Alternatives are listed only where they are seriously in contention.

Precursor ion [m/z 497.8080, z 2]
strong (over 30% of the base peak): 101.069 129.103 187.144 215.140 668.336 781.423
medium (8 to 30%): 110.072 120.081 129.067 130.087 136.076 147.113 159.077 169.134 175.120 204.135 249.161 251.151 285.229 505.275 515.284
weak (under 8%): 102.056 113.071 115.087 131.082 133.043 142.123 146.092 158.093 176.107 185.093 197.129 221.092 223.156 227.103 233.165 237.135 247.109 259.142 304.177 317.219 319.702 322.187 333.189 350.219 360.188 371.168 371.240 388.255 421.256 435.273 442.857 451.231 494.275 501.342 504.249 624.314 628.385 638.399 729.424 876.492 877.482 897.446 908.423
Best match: TGVVHLAIGK (high)
Mass error: +4.4 ppm
Explained intensity: 20%
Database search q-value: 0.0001
Protein match: Large ribosomal subunit protein uL1 (rplA, A0AA87NLR8)
Observed mass: 993.601 Da
Residues the ladder does not order: T1-G2
Assigned peaks: H immonium at 110.07 | y1-H2O at 129.10 | y1-NH3 at 130.09 | a2 at 131.08 | y1 at 147.11 | b2 at 159.08 | y2 at 204.14 | b6²⁺ at 304.18 | y3 at 317.22 | y6²⁺ at 319.70 | y4 at 388.26 | b5 at 494.28 | y5 at 501.34 | y6 at 638.40

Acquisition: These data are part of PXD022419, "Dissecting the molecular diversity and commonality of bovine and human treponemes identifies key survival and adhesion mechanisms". Experimental condition: organism: Treponema sp. T19; material: cell pellet. For digestion, trypsin was used. Note that the instrument was Q Exactive.